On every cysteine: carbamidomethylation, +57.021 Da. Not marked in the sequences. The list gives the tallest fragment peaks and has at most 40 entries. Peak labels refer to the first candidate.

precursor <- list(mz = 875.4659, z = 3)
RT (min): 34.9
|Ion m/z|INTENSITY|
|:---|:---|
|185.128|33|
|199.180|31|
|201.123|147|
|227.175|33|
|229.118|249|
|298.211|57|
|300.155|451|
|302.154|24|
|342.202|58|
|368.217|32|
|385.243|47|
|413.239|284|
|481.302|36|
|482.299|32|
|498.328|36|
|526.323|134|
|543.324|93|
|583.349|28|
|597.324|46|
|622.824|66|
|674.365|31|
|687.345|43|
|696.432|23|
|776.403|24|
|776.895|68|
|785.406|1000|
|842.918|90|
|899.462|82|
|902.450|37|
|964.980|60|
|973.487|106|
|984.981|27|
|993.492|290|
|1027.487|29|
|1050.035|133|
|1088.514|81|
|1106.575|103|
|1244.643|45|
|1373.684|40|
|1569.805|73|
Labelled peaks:
543.324: y5
674.365: y6
902.450: y8
973.487: y9
1088.514: y10
1244.643: y11
622.824: y11(2+)
1373.684: y12
687.345: y12(2+)
1569.805: y14
785.406: y14(2+)
842.918: y15(2+)
899.462: y16(2+)
964.980: y17(2+)
993.492: y18(2+)
1050.035: y19(2+)
1106.575: y20(2+)
229.118: b2
300.155: b3
413.239: b4
526.323: b5
696.432: b7
776.403: y14-18(2+)
776.895: y14-17(2+)
984.981: y18-17(2+)
201.123: a2
385.243: a4
498.328: a5
185.128: internal-LA
199.180: internal-IL-28
227.175: internal-IL
298.211: internal-LAI
302.154: internal-LGM
482.299: internal-PVEK(+28.03)
597.324: internal-PVEK(+28.03)D
Candidates, best first: {"DLAILLGMLDPVEK(+28.03)DANNMPVTAR": "probable"}
Formula: C114H194N30O36S2
Calculated mass: 2623.3713 Da
Backbone bonds with an ion: 16 of 23
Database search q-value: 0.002
Source protein: Peroxiredoxin-6 (Prdx6, Q6A0D0)
Position in protein: 112-135
Neutral mass: 2623.376 Da

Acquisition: The sample analysed here came from Mus musculus. Method study using machine learning to classify true peptide chromatographic peaks versus noise in LC-MS/MS data. Tryptic digests of a single mouse liver were analysed unlabelled for algorithm training and evaluation, and as a 1:1 mixture of light and heavy dimethyl-labelled peptides for a quantitative test. The sample: strain: C57BL/6; material: liver; health: healthy adult male; extract: tryptic and Lys-C peptides; mix: light and heavy dimethyl-labelled liver digest 1:1. Digest: trypsin. MS/MS acquired on Q Exactive.